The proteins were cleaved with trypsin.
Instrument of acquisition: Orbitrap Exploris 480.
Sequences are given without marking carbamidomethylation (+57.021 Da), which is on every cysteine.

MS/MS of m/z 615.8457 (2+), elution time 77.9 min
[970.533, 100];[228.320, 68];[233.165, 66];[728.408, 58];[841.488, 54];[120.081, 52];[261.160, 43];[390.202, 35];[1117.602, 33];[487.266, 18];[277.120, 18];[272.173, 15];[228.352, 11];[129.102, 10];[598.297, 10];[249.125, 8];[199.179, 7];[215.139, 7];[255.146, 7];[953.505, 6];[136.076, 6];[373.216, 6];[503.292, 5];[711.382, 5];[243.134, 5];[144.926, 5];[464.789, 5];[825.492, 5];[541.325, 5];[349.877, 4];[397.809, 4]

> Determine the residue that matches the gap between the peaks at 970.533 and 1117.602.
The interval measures 147.069 and matches phenylalanine (F), residue mass 147.068.

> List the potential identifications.
IFELLQNTPR, confident

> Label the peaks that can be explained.
970.533 -> y8 | 233.165 -> a2 | 728.408 -> y6 | 841.488 -> y7 | 120.081 -> imm(F) | 261.160 -> b2 | 390.202 -> b3 | 1117.602 -> y9 | 487.266 -> y4 | 277.120 -> int FE | 272.173 -> y2 | 598.297 -> y5-NH3 | 249.125 -> int FE-CO | 215.139 -> int EL-CO | 255.146 -> y2-NH3 | 953.505 -> y8-NH3 | 373.216 -> y3 | 503.292 -> b4 | 711.382 -> y6-NH3 | 243.134 -> int EL

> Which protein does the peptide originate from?
UTP--glucose-1-phosphate uridylyltransferase (gtaB, A0AAX2J0N8), residues 215 to 224.

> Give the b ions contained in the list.
b2, b3 and b4.